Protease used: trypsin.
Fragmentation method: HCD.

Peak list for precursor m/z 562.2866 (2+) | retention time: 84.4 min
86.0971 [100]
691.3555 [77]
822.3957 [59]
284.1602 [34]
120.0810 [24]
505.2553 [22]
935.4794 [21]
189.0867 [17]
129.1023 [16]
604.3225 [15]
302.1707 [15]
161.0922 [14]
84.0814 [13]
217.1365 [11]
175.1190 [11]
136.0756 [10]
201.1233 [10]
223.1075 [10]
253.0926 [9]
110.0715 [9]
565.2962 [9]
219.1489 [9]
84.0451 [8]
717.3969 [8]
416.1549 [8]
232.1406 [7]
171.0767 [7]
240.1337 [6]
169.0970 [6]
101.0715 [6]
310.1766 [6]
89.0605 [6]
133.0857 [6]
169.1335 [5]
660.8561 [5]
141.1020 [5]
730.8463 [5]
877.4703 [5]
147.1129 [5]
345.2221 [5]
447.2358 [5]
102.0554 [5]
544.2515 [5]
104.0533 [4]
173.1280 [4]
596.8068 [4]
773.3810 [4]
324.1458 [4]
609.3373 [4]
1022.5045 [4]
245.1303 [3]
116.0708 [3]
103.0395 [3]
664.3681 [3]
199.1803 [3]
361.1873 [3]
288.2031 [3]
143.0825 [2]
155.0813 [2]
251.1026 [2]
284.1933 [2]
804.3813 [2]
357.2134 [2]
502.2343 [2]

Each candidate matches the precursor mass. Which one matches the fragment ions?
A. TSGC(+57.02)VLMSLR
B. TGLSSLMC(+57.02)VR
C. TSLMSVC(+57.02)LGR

C fits best.

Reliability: 99%
Annotation: imm L/I = 86.0971, y6 = 691.3555, y7 = 822.3957, b3-H2O = 284.1602, y4 = 505.2553, y8 = 935.4794, b2 = 189.0867, y5 = 604.3225, b3 = 302.1707, a2 = 161.0922, LM-CO internal = 217.1365, y1 = 175.1190, SL internal = 201.1233, y2 = 232.1406, b2-H2O = 171.0767, y3 = 345.2221, imm M = 104.0533, SL-CO internal = 173.1280, y9 = 1022.5045, LM internal = 245.1303, y7-H2O = 804.3813, b5-H2O = 502.2343